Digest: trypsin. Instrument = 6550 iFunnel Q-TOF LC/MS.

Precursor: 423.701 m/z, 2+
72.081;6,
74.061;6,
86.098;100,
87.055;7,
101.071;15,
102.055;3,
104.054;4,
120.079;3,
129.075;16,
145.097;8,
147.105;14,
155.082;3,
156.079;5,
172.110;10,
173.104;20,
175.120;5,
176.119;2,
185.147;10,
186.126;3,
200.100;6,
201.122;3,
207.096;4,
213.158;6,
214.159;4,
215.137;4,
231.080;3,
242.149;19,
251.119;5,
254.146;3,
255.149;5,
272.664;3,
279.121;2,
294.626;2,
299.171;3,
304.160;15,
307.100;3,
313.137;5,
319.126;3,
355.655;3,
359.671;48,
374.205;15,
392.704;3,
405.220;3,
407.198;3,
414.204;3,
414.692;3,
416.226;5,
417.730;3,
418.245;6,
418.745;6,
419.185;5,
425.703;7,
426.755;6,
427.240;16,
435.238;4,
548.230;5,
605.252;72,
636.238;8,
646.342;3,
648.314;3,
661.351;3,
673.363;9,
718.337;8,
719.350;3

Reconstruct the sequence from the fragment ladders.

With a charge of 2+, the precursor at m/z 423.701 amounts to 845.387 Da as a neutral molecule.

y ions in order from the C-terminus, measured from water plus a proton (19.018):
y1 175.120: +156.102 = R
y2 304.160: +129.040 = E
y3 419.185: +115.025 = D
y4 548.230: +129.045 = E
y5 605.252: +57.022 = G
y6 718.337: +113.085 = L/I
Gap from the last y ion to MH+: 128.06 = tentatively Q, or A + G, order unknown

Beginning at a proton (1.007), read the b ions from the N-terminus:
b(n) 242.149: +241.142 = tentatively L/I + Q, order unknown
b(n) 299.171: +57.022 = G

That gives (128.06 Da)LGEDER; these steps do not settle the rest. Any L could be I.

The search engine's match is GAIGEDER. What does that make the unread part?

128.06: GA, 128.059 by calculation
The peptide's calculated mass is 845.388 Da.

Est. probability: 99%
Assignments:
86.098 Imm-L/I
101.071 a2
102.055 Imm-E
175.120 y1
242.149 b3
299.171 b4
304.160 y2
359.671 y6++
414.692 precursor-H2O++
419.185 y3
548.230 y4
605.252 y5
718.337 y6